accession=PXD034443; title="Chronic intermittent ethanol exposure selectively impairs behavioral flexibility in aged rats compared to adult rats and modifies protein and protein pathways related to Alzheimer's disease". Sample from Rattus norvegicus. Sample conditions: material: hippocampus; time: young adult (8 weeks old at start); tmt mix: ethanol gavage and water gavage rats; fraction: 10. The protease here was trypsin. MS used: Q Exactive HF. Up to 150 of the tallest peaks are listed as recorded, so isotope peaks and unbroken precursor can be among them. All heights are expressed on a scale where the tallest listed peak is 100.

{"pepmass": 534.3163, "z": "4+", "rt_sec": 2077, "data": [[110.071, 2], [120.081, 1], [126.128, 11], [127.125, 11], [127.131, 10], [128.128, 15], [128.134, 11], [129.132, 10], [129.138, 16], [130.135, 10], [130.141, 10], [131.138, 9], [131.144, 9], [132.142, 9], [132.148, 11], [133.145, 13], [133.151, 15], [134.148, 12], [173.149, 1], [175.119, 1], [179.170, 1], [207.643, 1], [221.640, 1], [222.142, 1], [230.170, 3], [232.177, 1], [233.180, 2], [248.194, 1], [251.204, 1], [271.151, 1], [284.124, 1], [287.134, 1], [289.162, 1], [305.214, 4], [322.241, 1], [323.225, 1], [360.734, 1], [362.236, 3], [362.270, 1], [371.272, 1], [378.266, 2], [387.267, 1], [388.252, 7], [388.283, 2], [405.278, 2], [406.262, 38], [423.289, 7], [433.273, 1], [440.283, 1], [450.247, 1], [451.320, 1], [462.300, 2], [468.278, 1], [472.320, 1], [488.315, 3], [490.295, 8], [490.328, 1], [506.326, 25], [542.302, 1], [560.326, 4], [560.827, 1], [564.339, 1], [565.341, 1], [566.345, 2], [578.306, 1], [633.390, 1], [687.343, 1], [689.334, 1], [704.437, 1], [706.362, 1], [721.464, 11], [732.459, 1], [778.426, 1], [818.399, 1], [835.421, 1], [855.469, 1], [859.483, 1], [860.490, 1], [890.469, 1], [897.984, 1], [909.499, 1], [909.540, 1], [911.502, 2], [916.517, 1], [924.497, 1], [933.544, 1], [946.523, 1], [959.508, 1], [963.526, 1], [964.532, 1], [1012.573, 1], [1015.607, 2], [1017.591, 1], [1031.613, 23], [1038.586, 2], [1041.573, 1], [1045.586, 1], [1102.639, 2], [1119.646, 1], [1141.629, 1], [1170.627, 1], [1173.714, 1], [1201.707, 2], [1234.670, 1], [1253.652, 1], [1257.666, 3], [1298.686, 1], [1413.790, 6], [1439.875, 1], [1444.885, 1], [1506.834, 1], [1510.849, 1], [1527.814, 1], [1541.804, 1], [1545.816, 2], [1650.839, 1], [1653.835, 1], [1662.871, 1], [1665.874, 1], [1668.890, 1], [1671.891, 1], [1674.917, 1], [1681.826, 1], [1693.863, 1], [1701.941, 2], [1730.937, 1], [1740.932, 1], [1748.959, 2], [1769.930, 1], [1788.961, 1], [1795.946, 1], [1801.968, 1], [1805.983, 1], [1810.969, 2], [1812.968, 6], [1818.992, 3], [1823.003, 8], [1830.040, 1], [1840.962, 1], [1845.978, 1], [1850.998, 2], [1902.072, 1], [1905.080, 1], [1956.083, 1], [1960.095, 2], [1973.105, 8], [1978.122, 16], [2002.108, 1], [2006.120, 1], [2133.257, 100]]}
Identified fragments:
* 129.14 = reporter ion
* 128.13 = reporter ion
* 133.15 = reporter ion
* 133.15 = reporter ion
* 134.15 = reporter ion
* 127.13 = reporter ion
* 132.15 = reporter ion
* 721.46 = y_3
* 128.13 = reporter ion
* 126.13 = reporter ion
* 130.14 = reporter ion
* 129.13 = reporter ion
* 130.14 = reporter ion
* 127.13 = reporter ion
* 132.14 = reporter ion
* 131.14 = reporter ion
* 131.14 = reporter ion
* 1413.79 = b_7
* 305.21 = intact tag
* 560.33 = y_7^2+
* 1201.71 = b_5
* 1015.61 = b_3
* 1102.64 = b_4
* 933.54 = y_5
* 440.28 = a_1
* 1173.71 = a_5
* 451.32 = y_1
* 916.52 = y_5-17
* 704.44 = y_3-17
* 468.28 = b_1
* 1119.65 = y_7
* 1234.67 = y_8
* 560.83 = y_7^2+ M+1
Candidate: [TMTpro]-YK[TMTpro]DSVPDNRK[TMTpro] - probable
Chemical formula: C76[13C]21H159N19[15N]6O27 | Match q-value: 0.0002 | Stretches of unproven order: P6-D7, N8-R9